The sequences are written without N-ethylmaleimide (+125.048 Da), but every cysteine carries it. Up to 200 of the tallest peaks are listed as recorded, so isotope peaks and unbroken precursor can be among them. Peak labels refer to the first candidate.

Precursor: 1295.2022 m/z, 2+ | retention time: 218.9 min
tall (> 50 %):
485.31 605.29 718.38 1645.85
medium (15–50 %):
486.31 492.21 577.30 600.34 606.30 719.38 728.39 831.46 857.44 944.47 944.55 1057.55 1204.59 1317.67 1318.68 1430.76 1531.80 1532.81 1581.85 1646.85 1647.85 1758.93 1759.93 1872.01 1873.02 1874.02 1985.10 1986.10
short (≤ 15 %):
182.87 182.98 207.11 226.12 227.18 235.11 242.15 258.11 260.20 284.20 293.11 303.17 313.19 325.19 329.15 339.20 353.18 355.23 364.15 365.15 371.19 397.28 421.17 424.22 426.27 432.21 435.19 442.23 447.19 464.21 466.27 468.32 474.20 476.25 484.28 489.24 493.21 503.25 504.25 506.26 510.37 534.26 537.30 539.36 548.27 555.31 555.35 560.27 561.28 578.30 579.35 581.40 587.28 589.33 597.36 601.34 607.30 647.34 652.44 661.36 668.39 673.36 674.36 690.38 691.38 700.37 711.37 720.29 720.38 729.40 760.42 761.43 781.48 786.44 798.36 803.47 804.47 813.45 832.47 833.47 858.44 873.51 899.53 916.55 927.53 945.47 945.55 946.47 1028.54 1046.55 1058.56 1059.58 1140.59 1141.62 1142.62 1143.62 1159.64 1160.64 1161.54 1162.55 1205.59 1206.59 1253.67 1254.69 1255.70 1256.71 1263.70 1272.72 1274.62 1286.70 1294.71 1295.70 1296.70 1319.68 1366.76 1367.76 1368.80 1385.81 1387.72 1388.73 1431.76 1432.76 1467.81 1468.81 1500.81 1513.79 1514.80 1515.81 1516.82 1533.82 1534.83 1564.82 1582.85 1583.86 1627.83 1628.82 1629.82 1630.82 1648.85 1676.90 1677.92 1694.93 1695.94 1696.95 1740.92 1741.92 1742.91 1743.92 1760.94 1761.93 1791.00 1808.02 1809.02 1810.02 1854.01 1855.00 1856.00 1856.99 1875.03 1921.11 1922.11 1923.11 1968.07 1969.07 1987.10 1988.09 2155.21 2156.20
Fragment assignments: 260.20 -> y2 +LK; 485.31 -> y4 +PQ; 600.34 -> y5 +D; 728.39 -> y6 +Q; 857.44 -> y7 +E; 944.47 -> y8 +S; 1057.55 -> y9 +L; 1204.59 -> y10 +M(ox); 1317.67 -> y11 +L; 1430.76 -> y12 +I; 1531.80 -> y13 +T; 1645.85 -> y14 +N; 1758.93 -> y15 +L; 1872.01 -> y16 +L; 1985.10 -> y17 +I; 2155.21 -> y19 +GI; 235.11 -> b2 +AY; 364.15 -> b3 +E; 435.19 -> b4 +A; 492.21 -> b5 +G; 605.29 -> b6 +I; 718.38 -> b7 +I; 831.46 -> b8 +L; 944.55 -> b9 +L; 1159.64 -> b11 +NT; 1272.72 -> b12 +I; 1385.81 -> b13 +L; 711.37 -> y6-NH3; 1140.59 -> y10-CH4SO; 1253.67 -> y11-CH4SO; 1366.76 -> y12-CH4SO; 1467.81 -> y13-CH4SO; 1513.79 -> y13-H2O; 1581.85 -> y14-CH4SO; 1627.83 -> y14-H2O; 1628.82 -> y14-NH3; 1694.93 -> y15-CH4SO; 1740.92 -> y15-H2O; 1741.92 -> y15-NH3; 1808.02 -> y16-CH4SO; 1854.01 -> y16-H2O; 1855.00 -> y16-NH3; 1921.11 -> y17-CH4SO; 1968.07 -> y17-NH3; 474.20 -> b5-H2O; 587.28 -> b6-H2O; 700.37 -> b7-H2O; 813.45 -> b8-H2O; 1141.62 -> b11-H2O; 1515.81 -> b14-NH3; 207.11 -> a2; 464.21 -> a5; 577.30 -> a6; 690.38 -> a7; 803.47 -> a8; 916.55 -> a9; 226.12 -> int PQ; 227.18 -> int II; 242.15 -> int QL; 258.11 -> int EQ; 284.20 -> int GII; 293.11 -> int YE; 339.20 -> int PQL; 355.23 -> int AGII; 371.19 -> int EAGI; 397.28 -> int GIIL; 421.17 -> int YEAG; 365.15 -> b3 M+1; 486.31 -> y4 M+1; 493.21 -> b5 M+1; 578.30 -> a6 M+1; 601.34 -> y5 M+1; 606.30 -> b6 M+1; 607.30 -> b6 M+2; 691.38 -> a7 M+1; 719.38 -> b7 M+1; 720.38 -> b7 M+2; 729.40 -> y6 M+1; 804.47 -> a8 M+1; 832.47 -> b8 M+1; 833.47 -> b8 M+2; 858.44 -> y7 M+1; 945.47 -> y8 M+1; 945.55 -> b9 M+1; 946.47 -> y8 M+2; 1058.56 -> y9 M+1; 1142.62 -> b11-H2O M+1; 1143.62 -> b11-H2O M+2; 1160.64 -> b11 M+1; 1205.59 -> y10 M+1; 1206.59 -> y10 M+2; 1318.68 -> y11 M+1; 1319.68 -> y11 M+2; 1367.76 -> y12-CH4SO M+1; 1431.76 -> y12 M+1; 1432.76 -> y12 M+2; 1468.81 -> y13-CH4SO M+1; 1514.80 -> y13-H2O M+1; 1516.82 -> b14-NH3 M+1; 1532.81 -> y13 M+1; 1533.82 -> y13 M+2; 1534.83 -> y13 M+3; 1582.85 -> y14-CH4SO M+1; 1583.86 -> y14-CH4SO M+2; 1629.82 -> y14-NH3 M+1; 1630.82 -> y14-NH3 M+2; 1646.85 -> y14 M+1; 1647.85 -> y14 M+2; 1648.85 -> y14 M+3; 1695.94 -> y15-CH4SO M+1; 1696.95 -> y15-CH4SO M+2; 1742.91 -> y15-NH3 M+1; 1743.92 -> y15-NH3 M+2; 1759.93 -> y15 M+1; 1760.94 -> y15 M+2; 1761.93 -> y15 M+3; 1809.02 -> y16-CH4SO M+1; 1810.02 -> y16-CH4SO M+2; 1856.00 -> y16-NH3 M+1; 1856.99 -> y16-NH3 M+2; 1873.02 -> y16 M+1; 1874.02 -> y16 M+2; 1875.03 -> y16 M+3; 1922.11 -> y17-CH4SO M+1; 1923.11 -> y17-CH4SO M+2; 1969.07 -> y17-NH3 M+1; 1986.10 -> y17 M+1; 1987.10 -> y17 M+2; 1988.09 -> y17 M+3; 2156.20 -> y19 M+1
Top hit: AYEAGIILLNTILM(ox)LSEQDPQLK
Estimated probability: 99%
Next best: none
Chemical formula: C116H193N27O37S; Explained intensity: 85%; Protein: E3 ubiquitin-protein ligase hyd (hyd, P51592); Residues: 1172-1194; Residues whose order the peaks leave open: A1-Y2, P20-Q21, L22-K23

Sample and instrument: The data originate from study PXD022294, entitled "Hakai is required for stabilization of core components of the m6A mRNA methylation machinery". Taxon: Drosophila melanogaster. Sample details: strain: S2R+; material: cells; genotype: control knockdown (lacZ dsRNA). Proteolysis was carried out with trypsin. The instrument was Q Exactive Plus, and the fragmentation method was HCD.